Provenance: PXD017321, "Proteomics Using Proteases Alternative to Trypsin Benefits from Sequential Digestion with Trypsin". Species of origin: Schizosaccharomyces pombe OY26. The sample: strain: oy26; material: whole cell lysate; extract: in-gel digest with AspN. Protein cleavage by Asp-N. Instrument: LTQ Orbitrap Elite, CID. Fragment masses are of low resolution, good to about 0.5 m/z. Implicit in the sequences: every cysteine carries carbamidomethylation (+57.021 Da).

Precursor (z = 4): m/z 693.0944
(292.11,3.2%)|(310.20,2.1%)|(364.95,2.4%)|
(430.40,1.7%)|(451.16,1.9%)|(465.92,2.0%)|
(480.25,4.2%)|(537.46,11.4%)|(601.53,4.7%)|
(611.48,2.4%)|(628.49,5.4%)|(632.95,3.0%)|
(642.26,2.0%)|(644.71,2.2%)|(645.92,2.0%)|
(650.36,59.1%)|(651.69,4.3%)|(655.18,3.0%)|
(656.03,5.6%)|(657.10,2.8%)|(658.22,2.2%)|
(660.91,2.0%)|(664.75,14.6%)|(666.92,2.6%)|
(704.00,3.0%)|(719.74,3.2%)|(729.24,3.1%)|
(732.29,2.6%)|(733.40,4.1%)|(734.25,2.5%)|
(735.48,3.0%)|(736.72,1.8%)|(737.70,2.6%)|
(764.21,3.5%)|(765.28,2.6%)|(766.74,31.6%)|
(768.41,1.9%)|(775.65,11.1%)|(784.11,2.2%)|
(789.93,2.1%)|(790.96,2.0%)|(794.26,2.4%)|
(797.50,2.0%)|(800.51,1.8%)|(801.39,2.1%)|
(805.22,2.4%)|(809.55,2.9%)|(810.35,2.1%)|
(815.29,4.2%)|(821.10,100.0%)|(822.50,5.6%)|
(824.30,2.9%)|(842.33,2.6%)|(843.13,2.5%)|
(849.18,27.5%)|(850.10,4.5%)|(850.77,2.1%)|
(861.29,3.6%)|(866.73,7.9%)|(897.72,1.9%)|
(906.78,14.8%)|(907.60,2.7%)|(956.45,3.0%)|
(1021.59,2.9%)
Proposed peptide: DGHYVRMVDFYGQPRLYIRSPEA, 0.99
Mods: none
Calculated mass: 2768.3493 Da
Precursor mass error: -0.3 ppm
Intensity explained: 47%
Backbone bonds with an ion: 6 of 22
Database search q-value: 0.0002
Species: Schizosaccharomyces pombe
Neutral mass: 2768.348 Da
Stretches of unproven order: D1-H3, V5-R6, M7-V8, Y11-A23
Peak identities:
775.65	y13^2
849.18	y14^2
906.78	y15^2
1021.59	y17^2
766.74	y19^3
821.10	y20^3
310.20	b3
537.46	b9^2
292.11	b3-H2O